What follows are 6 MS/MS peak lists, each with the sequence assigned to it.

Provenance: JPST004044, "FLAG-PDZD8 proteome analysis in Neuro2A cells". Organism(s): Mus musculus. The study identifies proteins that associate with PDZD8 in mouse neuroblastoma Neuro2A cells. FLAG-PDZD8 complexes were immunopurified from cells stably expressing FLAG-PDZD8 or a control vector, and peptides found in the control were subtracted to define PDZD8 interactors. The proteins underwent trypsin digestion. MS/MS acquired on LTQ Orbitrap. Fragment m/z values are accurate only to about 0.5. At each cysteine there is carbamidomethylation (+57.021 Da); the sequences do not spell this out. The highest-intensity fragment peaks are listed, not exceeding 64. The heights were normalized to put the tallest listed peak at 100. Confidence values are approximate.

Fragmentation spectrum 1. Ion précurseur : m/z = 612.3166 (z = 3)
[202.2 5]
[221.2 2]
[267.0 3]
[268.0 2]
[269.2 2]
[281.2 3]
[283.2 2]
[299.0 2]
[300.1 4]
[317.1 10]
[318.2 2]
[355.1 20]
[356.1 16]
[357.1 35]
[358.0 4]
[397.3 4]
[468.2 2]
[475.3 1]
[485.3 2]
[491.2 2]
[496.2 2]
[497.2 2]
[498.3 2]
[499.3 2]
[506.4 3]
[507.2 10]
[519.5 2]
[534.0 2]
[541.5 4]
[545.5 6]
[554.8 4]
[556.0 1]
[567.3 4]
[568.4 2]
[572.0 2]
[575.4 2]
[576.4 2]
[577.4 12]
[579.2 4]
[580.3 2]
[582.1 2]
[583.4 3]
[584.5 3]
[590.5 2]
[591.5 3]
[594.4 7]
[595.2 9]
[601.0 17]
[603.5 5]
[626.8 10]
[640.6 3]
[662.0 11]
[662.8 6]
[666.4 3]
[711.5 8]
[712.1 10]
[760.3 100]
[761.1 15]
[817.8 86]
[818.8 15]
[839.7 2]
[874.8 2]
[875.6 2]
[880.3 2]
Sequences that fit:
#1 SNDPVAVAFADM[Oxidation]LKVNK 99%
Theoretical neutral mass: 1833.9295 Da | Precursor error: -0.8 ppm
Marked peaks: 760.3 y14(2+), 817.8 y15(2+), 662.0 y12(2+), 626.8 y11(2+), 317.1 b3, 507.2 y14(3+), 711.5 y13(2+), 202.2 b2, 567.3 b6-17, 541.5 y9(2+), 300.1 b3-17

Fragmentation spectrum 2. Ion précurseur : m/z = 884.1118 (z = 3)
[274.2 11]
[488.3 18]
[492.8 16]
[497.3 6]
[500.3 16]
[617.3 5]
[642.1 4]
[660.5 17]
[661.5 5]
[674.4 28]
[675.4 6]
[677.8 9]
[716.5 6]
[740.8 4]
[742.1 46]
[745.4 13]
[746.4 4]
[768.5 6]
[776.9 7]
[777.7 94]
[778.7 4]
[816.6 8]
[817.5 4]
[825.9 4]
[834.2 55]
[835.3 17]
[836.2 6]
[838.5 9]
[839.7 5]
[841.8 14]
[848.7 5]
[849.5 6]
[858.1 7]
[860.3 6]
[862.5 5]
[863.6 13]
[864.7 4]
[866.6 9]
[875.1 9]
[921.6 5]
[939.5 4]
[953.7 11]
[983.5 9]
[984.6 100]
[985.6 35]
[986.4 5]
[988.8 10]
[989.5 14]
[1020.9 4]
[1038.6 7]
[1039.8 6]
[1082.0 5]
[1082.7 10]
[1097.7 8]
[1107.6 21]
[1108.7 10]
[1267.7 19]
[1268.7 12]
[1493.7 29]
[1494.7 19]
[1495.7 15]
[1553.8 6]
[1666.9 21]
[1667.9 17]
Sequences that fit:
#1 VPAVATAEVTVEDAEALPAAAGEPESR 90%
Theoretical neutral mass: 2649.3134 Da | Precursor error: +0.1 ppm
Marked peaks: 984.6 y10, 777.7 b16(2+), 834.2 b17(2+), 742.1 b15(2+), 985.6 y10 isotope, 674.4 y6, 1666.9 b17, 488.3 y4, 1667.9 b17 isotope, 492.8 y10(2+), 745.4 y7, 953.7 b20(2+), 677.8 b14(2+), 838.5 b9, 816.6 y8, 1097.7 y11, 1038.6 b11, 675.4 y6 isotope, 768.5 b16-18(2+), 1553.8 b16, 617.3 y5, 839.7 b9 isotope, 921.6 b10-18, 939.5 b10, 746.4 y7 isotope, 817.5 y8 isotope, 1020.9 y20(2+), 642.1 b13(2+)

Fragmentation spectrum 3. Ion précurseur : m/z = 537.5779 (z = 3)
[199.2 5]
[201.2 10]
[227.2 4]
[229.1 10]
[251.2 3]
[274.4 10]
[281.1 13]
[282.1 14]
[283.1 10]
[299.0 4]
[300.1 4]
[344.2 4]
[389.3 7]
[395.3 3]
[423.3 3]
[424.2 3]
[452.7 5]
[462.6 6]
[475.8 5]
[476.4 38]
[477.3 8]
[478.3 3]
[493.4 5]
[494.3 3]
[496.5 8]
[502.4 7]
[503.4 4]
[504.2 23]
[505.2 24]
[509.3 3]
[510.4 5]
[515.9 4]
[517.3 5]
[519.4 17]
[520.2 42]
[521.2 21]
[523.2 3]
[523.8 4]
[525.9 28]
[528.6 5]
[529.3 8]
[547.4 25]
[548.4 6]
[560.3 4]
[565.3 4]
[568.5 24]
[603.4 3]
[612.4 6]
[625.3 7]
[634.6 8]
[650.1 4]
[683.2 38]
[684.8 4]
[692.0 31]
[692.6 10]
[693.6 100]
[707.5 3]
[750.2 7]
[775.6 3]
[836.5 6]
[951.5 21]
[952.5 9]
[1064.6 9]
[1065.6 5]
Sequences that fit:
#1 DLDSEFEDLASDVR 99%
Theoretical neutral mass: 1609.7108 Da | Precursor error: +0.7 ppm
Marked peaks: 476.4 y4, 692.0 y12(2+), 547.4 y5, 568.5 b10(2+), 951.5 b8, 201.2 a2, 274.4 y2 or y5(2+), 1064.6 b9, 952.5 b8 isotope, 477.3 y4 isotope, 529.3 y5-18, 634.6 y11(2+), 389.3 y3, 548.4 y5 isotope, 836.5 b7, 1065.6 b9 isotope, 344.2 b3, 560.3 b5, 523.8 b9-18(2+), 707.5 b6, 775.6 y7

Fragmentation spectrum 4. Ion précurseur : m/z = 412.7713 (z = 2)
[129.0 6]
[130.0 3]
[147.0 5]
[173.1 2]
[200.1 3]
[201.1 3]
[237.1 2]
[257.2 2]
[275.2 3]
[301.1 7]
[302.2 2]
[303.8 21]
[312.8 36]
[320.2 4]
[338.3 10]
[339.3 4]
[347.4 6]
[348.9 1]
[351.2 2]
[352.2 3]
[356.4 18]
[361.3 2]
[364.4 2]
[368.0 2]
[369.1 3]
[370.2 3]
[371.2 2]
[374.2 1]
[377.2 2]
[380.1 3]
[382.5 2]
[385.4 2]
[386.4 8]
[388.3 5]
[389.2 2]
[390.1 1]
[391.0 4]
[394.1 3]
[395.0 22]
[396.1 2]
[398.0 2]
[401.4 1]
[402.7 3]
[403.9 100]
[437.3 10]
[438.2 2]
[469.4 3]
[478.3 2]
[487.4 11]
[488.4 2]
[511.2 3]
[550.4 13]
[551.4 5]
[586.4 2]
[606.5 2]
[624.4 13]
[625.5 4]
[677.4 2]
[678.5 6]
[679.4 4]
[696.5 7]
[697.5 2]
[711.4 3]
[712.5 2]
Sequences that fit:
#1 LSHVIKK 99%
Theoretical neutral mass: 823.5280 Da | Precursor error: +0.1 ppm
Marked peaks: 403.9 parent-18(2+), 312.8 y5(2+), 356.4 y6(2+), 550.4 b5, 624.4 y5, 487.4 y4, 437.3 b4, 338.3 b3, 678.5 b6, 388.3 y3, 551.4 b5 isotope, 320.2 b3-18, 625.5 y5 isotope, 711.4 y6, 201.1 b2, 275.2 y2, 469.4 y4-18, 488.4 y4 isotope, 438.2 b4 isotope, 712.5 y6 isotope

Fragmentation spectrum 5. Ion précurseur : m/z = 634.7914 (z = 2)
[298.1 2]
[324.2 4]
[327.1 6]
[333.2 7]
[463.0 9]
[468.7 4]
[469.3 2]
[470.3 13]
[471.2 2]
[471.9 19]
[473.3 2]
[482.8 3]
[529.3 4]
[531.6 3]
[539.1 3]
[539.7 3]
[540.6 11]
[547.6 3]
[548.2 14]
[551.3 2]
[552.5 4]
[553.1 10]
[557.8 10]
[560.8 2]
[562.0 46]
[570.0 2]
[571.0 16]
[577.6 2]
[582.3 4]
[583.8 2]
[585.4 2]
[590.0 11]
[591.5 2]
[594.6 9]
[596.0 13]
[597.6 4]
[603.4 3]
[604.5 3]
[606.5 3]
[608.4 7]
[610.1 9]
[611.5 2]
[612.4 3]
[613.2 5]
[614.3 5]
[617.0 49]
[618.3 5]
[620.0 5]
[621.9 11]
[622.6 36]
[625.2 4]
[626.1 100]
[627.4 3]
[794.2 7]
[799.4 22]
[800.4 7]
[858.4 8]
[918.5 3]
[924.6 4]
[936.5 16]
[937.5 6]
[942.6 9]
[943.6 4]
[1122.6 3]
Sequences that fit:
#1 GPGDGGSRDHWK 99%
Theoretical neutral mass: 1267.5694 Da | Precursor error: -0.9 ppm
Marked peaks: 626.1 parent-18(2+), 562.0 b11(2+), 799.4 b9, 471.9 y8(2+), 936.5 b10, 470.3 y3, 557.8 y10(2+), 463.0 y8-18(2+), 942.6 y8, 800.4 b9 isotope, 333.2 y2, 327.1 b4, 937.5 b10 isotope, 529.3 y9(2+), 943.6 y8 isotope, 924.6 y8-18, 1122.6 b11, 918.5 b10-18, 471.2 y3 isotope, 585.4 y4

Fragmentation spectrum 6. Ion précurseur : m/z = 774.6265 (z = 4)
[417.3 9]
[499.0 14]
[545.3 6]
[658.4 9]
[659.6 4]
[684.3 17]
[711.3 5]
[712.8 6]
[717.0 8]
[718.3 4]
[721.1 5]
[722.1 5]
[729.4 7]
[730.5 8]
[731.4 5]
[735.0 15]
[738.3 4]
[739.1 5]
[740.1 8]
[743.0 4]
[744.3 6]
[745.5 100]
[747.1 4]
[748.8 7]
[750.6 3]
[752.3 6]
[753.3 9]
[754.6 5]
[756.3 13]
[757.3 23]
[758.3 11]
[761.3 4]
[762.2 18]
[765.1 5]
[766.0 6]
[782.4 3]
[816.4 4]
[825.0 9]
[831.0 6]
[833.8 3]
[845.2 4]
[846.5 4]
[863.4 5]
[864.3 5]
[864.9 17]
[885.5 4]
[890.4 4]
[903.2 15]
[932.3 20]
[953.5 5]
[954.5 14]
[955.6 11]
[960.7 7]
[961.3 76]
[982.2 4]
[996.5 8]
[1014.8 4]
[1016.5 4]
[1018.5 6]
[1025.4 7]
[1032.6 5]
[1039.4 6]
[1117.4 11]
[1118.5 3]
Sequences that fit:
#1 SQSSDTEQPSPTSGGGKVAAVQPPEEGPSRK 90%
Theoretical neutral mass: 3094.4803 Da | Precursor error: -1.1 ppm
Marked peaks: 745.5 y23(3+), 961.3 y29(3+), 903.2 y27(3+), 499.0 y9(2+), 1117.4 y23(2+), 996.5 y9, 863.4 b8, 718.3 b7-17